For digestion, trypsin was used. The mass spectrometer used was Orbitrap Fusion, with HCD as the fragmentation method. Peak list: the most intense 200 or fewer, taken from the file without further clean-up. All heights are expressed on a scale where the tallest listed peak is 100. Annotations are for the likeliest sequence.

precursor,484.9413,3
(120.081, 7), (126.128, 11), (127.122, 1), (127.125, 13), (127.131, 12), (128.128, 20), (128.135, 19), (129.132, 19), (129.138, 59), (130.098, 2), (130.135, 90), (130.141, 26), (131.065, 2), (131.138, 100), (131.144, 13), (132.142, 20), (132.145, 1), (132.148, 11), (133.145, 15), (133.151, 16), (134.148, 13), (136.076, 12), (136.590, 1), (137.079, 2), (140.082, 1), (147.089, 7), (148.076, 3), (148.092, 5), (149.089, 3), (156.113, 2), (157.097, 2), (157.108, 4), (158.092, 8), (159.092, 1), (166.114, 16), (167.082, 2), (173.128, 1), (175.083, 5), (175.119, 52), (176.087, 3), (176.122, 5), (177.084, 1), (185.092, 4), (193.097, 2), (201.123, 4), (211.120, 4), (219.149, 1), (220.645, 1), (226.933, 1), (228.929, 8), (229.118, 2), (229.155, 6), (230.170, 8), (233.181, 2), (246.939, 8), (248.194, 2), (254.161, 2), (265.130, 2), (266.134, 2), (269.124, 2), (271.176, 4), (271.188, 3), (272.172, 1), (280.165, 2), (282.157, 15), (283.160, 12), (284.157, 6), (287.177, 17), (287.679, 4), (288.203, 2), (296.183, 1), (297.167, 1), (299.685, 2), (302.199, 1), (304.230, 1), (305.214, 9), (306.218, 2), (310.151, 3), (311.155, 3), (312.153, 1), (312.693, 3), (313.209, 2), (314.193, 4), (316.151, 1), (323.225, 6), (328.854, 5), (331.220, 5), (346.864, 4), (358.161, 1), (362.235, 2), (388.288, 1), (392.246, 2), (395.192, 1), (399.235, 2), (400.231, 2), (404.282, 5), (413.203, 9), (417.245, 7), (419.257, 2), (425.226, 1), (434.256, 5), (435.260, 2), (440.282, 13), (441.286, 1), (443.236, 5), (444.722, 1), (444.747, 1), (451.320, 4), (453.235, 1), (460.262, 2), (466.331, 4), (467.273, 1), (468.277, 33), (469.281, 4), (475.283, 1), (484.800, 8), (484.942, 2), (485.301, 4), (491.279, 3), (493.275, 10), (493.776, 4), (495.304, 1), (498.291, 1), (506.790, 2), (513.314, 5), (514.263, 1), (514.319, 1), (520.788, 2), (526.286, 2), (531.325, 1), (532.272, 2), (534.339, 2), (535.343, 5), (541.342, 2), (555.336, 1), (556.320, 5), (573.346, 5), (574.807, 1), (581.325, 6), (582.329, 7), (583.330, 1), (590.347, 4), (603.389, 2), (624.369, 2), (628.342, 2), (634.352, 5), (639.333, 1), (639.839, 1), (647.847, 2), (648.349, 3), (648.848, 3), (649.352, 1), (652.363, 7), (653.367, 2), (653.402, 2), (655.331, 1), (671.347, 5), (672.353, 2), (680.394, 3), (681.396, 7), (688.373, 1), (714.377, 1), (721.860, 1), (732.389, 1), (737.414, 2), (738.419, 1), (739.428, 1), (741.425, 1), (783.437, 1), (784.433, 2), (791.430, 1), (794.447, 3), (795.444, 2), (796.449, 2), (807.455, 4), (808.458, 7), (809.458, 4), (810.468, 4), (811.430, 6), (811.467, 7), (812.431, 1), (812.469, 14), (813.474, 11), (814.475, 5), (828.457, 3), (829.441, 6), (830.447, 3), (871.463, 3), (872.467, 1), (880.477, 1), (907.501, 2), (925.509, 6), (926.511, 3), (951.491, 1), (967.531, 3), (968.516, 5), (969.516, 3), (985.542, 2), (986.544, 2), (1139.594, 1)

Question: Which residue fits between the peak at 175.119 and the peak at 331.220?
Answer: The residue mass of arginine (R) is 156.101, which matches the gap of 156.101.

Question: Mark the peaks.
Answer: 175.119 [y1 +R], 331.220 [y2 +R], 166.114 [y2(2+)], 460.262 [y3 +E], 573.346 [y4 +L], 287.177 [y4(2+)], 688.373 [y5 +D], 444.747 [y7(2+) +SL], 985.542 [y8 +P], 493.275 [y8(2+)], 468.277 [b1 +(+304.21)-Y], 652.363 [b3 +PS], 880.477 [b5 +LD], 157.108 [y1-H2O], 158.092 [y1-NH3], 313.209 [y2-H2O], 314.193 [y2-NH3], 443.236 [y3-NH3], 555.336 [y4-H2O], 556.320 [y4-NH3], 671.347 [y5-NH3], 784.433 [y6-NH3], 871.463 [y7-NH3], 967.531 [y8-H2O], 968.516 [y8-NH3], 634.352 [b3-H2O], 440.282 [a1], 624.369 [a3], 484.942 [precursor(3+)], 157.097 [internal PS-CO], 167.082 [internal PS-H2O], 173.128 [internal SL-CO], 185.092 [internal PS], 201.123 [internal SL], 229.118 [internal LD], 316.151 [internal SLD], 358.161 [internal DLE], 399.235 [internal LER], 413.203 [internal PSLD], 514.263 [internal DLER], 526.286 [internal PSLDL], 655.331 [internal PSLDLE], 136.076 [immonium Y], 305.214 [tag ion], 126.128 [tag reporter], 127.122 [tag reporter], 127.125 [tag reporter], 127.131 [tag reporter], 128.128 [tag reporter], 128.135 [tag reporter], 129.132 [tag reporter], 129.138 [tag reporter], 130.135 [tag reporter], 130.141 [tag reporter], 131.138 [tag reporter], 131.144 [tag reporter], 132.142 [tag reporter], 132.145 [tag reporter], 132.148 [tag reporter], 133.145 [tag reporter], 133.151 [tag reporter], 134.148 [tag reporter], 137.079 [immonium Y 13C], 176.122 [y1 13C], 287.679 [y4(2+) 13C], 306.218 [tag ion 13C], 441.286 [a1 13C], 469.281 [b1 13C], 493.776 [y8(2+) 13C], 653.367 [b3 13C], 672.353 [y5-NH3 13C], 872.467 [y7-NH3 13C], 969.516 [y8-NH3 13C], 986.544 [y8 13C]

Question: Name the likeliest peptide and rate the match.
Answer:
- (+304.21)-YPSLDLERR 99%

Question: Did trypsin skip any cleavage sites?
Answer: 1, located after R8.

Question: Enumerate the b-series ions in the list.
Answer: b1, b3 and b5.

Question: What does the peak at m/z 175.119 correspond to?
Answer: Peak m/z 175.119 -> y1: the last residue (R), charge 1+.